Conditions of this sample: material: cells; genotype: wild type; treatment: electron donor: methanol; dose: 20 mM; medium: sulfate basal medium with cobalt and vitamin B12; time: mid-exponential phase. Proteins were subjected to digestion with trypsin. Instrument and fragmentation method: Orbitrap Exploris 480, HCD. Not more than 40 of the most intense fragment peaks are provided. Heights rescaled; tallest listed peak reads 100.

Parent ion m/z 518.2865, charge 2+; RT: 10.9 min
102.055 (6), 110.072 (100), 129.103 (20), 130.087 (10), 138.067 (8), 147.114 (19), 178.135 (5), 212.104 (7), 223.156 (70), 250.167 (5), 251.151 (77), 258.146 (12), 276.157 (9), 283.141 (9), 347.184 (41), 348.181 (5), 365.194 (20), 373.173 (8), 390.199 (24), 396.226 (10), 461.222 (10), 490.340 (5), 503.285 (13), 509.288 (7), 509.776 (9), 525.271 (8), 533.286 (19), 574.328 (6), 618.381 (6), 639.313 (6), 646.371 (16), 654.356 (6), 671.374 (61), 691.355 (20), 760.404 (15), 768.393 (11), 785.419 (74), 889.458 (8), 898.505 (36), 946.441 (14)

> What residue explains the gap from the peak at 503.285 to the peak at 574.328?
Peak-to-peak difference 71.043; matches alanine (A), residue mass 71.037.

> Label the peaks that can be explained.
147.114 (y1), 276.157 (y2), 390.199 (y3), 503.285 (y4), 574.328 (y5), 671.374 (y6), 785.419 (y7), 898.505 (y8), 251.151 (b2), 365.194 (b3), 533.286 (b5), 646.371 (b6), 889.458 (b8), 129.103 (y1-18), 130.087 (y1-17), 258.146 (y2-18), 373.173 (y3-17), 654.356 (y6-17), 768.393 (y7-17), 347.184 (b3-18), 223.156 (a2), 509.776 (precursor-17^2+), 212.104 (NP internal), 283.141 (NPA internal), 396.226 (LNPA internal), 525.271 (PALNE internal), 102.055 (immonium E), 110.072 (immonium H)

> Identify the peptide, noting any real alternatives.
HLNPALNEK
Est. probability: 99%

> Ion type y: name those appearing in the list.
y1, y2, y3, y4, y5, y6, y7 and y8.